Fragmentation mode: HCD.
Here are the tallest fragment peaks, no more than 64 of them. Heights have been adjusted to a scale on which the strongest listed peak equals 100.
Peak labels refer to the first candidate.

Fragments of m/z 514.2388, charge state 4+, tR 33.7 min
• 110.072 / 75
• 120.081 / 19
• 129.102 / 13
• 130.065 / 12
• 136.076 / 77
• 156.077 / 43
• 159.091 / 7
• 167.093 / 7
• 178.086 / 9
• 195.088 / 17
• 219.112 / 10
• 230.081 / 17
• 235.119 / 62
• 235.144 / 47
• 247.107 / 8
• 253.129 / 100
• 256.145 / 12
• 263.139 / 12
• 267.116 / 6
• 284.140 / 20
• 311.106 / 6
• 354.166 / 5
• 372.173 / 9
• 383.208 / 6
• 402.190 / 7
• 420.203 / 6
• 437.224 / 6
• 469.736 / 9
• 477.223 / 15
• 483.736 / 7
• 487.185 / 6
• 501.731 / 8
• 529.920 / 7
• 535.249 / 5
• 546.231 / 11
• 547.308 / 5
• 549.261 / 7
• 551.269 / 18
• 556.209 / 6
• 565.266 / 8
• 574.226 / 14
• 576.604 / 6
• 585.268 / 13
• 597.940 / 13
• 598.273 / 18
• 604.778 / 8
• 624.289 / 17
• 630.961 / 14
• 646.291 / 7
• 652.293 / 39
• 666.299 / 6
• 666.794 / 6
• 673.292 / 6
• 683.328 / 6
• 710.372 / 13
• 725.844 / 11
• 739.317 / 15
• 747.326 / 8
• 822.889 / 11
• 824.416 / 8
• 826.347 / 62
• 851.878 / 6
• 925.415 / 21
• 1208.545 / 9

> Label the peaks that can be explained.
  253.129 y2
  136.076 imm Y
  110.072 imm H
  235.119 y2-H2O
  826.347 y7
  235.144 a2
  156.077 y1
  652.293 y17(3+)
  925.415 y8
  284.140 int PW
  120.081 imm F
  598.273 y16(3+) 13C
  624.289 y5
  195.088 int GH
  739.317 y6
  477.223 y4
  597.940 y16(3+)
  585.268 int PWVSD
  256.145 int PW-CO
  263.139 b2
  725.844 y13(2+)
  822.889 y15(2+)
  1208.545 y10
  604.778 y10(2+)
  565.266 b10(2+)
  247.107 y6(3+)
  167.093 int GH-CO
  529.920 y14(3+)
  159.091 imm W
  383.208 int PWV
  311.106 int YM(+15.99)

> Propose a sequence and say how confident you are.
VYM(+15.99)GHGGKPWVSDFSHPH (confidence 99%)